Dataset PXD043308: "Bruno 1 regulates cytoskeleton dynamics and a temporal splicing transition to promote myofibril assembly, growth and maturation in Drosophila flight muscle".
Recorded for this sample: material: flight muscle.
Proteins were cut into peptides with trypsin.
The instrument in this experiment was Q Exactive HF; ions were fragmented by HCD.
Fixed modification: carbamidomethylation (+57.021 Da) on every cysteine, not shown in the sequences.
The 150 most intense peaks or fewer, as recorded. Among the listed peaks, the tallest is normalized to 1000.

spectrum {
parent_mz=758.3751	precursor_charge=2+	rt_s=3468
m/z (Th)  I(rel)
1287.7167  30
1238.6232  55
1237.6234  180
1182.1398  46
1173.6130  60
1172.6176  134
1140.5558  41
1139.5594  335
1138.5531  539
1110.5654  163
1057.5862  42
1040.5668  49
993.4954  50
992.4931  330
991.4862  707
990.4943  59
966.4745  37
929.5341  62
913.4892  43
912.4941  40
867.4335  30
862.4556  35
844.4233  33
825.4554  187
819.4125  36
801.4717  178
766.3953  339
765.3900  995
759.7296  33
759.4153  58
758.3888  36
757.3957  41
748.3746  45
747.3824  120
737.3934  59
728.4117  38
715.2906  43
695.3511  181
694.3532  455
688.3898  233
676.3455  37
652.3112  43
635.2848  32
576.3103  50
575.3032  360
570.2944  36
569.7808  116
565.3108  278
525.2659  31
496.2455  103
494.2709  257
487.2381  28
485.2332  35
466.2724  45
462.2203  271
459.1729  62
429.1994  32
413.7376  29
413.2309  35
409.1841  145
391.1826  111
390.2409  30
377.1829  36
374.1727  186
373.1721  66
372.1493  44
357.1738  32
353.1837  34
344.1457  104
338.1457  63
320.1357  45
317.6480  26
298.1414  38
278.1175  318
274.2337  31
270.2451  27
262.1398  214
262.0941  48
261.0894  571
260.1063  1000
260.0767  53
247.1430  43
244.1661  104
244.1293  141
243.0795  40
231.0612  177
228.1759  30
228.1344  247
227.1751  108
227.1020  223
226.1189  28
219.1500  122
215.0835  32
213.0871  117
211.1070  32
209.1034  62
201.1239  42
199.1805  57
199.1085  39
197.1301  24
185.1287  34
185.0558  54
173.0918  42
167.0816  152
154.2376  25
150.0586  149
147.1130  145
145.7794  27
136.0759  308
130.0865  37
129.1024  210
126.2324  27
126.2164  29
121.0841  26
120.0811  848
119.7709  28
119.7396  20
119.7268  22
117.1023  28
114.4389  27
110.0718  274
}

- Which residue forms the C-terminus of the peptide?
  It is lysine (K).

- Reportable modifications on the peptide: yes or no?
  No reportable modification.

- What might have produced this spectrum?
  DDLDQQLILAEDK (0.90)

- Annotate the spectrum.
  y5	575.3032
y4	462.2203
y6	688.3898
y2	262.1398
y1-H2O	129.1024
y7	801.4717
b2	231.0612
y1	147.1130
y2-H2O	244.1293
y10	1172.6176
y3	391.1826
b3	344.1457
y3-H2O	373.1721
y8	929.5341
b4	459.1729
y10 13C	1173.6130
y5 13C	576.3103
y9-NH3	1040.5668
b6	715.2906
y9	1057.5862
y1-NH3	130.0865

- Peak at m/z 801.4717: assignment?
  The ion y7 accounts for m/z 801.4717: the last 7 residues (LILAEDK), charge 1+.